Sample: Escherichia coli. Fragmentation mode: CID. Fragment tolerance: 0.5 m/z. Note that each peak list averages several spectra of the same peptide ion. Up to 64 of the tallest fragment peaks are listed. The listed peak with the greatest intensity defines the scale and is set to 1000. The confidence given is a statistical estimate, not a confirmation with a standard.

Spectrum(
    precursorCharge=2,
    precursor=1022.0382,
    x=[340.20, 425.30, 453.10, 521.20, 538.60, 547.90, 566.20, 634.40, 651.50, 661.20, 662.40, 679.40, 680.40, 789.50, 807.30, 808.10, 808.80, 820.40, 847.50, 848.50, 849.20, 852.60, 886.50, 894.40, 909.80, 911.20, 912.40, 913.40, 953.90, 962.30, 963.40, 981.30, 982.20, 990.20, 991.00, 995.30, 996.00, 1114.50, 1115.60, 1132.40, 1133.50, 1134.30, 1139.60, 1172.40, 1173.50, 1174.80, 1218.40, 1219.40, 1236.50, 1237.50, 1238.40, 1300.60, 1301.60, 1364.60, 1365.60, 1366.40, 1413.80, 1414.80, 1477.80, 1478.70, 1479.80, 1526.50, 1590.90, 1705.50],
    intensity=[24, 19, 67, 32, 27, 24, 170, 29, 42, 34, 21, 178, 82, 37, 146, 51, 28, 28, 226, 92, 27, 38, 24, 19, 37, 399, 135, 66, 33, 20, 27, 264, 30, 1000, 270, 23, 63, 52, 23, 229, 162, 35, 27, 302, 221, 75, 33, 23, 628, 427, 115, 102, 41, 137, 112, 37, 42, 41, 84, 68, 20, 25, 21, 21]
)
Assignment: HSDIILKPLDGM[Oxidation]GGASIFR
Confidence: confident, 99%
Mods: oxidation on M12
Monoisotopic mass: 2042.0619 Da
Intensity explained: 53%
Bonds covered: 8 of 18
Protein: Glutathione synthetase (gshB, P04425)
Residues whose order the peaks leave open: H1-S2, L9-D10, G11-R19
Explained peaks: 340.20 b_3, 453.10 b_4, 566.20 b_5, 661.20 b_6-H2O, 679.40 b_6, 680.40 b_6+i, 789.50 b_7-H2O, 807.30 b_7, 886.50 b_8-H2O, 894.40 y_9-NH3, 909.80 y_17^2, 911.20 y_9, 1114.50 b_10-H2O, 1132.40 b_10, 1133.50 b_10+i, 1139.60 y_11, 1172.40 b_11-NH3, 1173.50 b_11-NH3+i, 1218.40 y_12-H2O, 1236.50 y_12, 1237.50 y_12+i, 1364.60 y_13, 1365.60 y_13+i, 1477.80 y_14, 1478.70 y_14+i